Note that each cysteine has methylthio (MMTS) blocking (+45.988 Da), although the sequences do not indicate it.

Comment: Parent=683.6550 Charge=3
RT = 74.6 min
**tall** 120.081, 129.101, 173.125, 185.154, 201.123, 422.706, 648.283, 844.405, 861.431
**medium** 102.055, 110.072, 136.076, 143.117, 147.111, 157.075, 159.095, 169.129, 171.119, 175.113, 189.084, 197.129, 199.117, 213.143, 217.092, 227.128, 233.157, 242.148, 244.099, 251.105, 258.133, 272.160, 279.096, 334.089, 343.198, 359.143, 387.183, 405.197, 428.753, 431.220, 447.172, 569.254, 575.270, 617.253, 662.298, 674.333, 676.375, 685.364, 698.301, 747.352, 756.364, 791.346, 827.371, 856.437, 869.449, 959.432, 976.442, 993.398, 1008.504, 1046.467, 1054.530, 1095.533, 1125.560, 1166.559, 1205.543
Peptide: LVKPSCLSESDPVNEEEK
Conf.: 90%
Mods: only the fixed ones
Molecular formula: C85H141N21O33S2
Calculated mass: 2047.9442 Da
Mass error: -0.5 ppm
Matched intensity: 39%
Bonds covered: 8 of 17
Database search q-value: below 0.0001
Observed mass: 2047.943 Da
Order taken from the database: L1-C6, L7-E9, N14-E15
Interpreted peaks: 844.405 (y7); 129.101 (y1-H2O); 422.706 (y7 2+); 648.283 (y5); 102.055 (imm(E)); 1046.467 (y9); 147.111 (y1); 747.352 (y6); 959.432 (y8); 674.333 (b6); 447.172 (PSCL internal); 569.254 (PVNEE internal); 1205.543 (b11); 334.089 (PSC internal); 698.301 (PVNEEE internal); 387.183 (y3-H2O); 405.197 (y3); 827.371 (y7-NH3); 856.437 (b8-H2O)
Another precursor seems to contribute: SLASFPSQDSLSK (2+), giving 201.123 (b2); 272.160 (b3); 861.431 (y8); 1008.504 (y9); 1095.533 (y10)

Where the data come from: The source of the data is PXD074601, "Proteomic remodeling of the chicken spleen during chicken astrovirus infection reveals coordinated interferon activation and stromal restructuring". Sample: Gallus gallus. Recorded for this sample: strain: specific-pathogen-free White Leghorn; material: spleen; time: 4 days post-infection. Proteolysis: trypsin. Acquisition instrument: Q Exactive.